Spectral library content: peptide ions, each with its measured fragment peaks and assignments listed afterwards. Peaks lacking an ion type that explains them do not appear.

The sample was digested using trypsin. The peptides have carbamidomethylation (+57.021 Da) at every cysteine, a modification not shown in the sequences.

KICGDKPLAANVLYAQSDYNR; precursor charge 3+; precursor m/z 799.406
136.075	96	imm Y
175.119	101	y1
183.149	105	int. PL-CO
186.087	34	int. AN
186.123	77	int. NV-CO
211.144	81	int. PL
214.118	39	int. NV
242.185	75	b2
249.159	92	int. LY-CO
277.154	35	int. LY
282.181	33	int. PLA
285.156	26	int. ANV
333.085	26	int. CGD
356.192	30	int. AANV
402.216	39	b3
452.224	232	y3
527.789	85	b10 2+
567.251	45	y4
574.263	104	b5
576.295	172	b11-NH3 2+
584.812	89	b11 2+
625.832	151	b12-NH3 2+
634.343	197	b12 2+
654.282	245	y5
682.372	42	b13-NH3 2+
690.885	44	b13 2+
702.360	94	b6
764.327	28	y6-H2O
765.316	44	y6-NH3
772.415	28	b14 2+
782.341	309	y6
853.378	697	y7
983.531	30	b9
1016.440	999	y8
1054.566	73	b10
1078.017	67	y19 2+
1112.503	30	y9-NH3
1129.525	717	y9
1168.615	30	b11
1228.590	112	y10
1267.680	32	b12
1342.636	81	y11
1413.669	28	y12
Assignment confidence: 0.99

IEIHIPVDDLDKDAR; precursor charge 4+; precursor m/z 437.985
102.055	55	imm E
110.071	631	imm H
169.133	656	int. PV-CO
175.119	603	y1
197.128	311	int. PV
215.139	261	a2
223.155	370	int. IH-CO
243.133	119	b2
246.156	999	y2
251.150	396	int. IH
302.656	57	y5 2+
312.155	162	int. PVD
359.197	61	y6 2+
361.182	188	y3
362.181	336	int. EIH-H2O
364.233	127	int. IHI
380.192	413	int. EIH
381.858	163	y10 3+
416.710	64	y7 2+
427.181	175	int. PVDD
447.269	54	int. HIPV
465.280	198	a4
474.225	197	y8 2+
475.266	131	b4-H2O
489.276	245	y4
493.275	370	b4
523.759	179	y9 2+
572.284	736	y10 2+
604.303	239	y5
717.387	157	y6
832.413	149	y7
947.441	454	y8
1046.510	145	y9
1143.551	125	y10
Assignment confidence: 0.98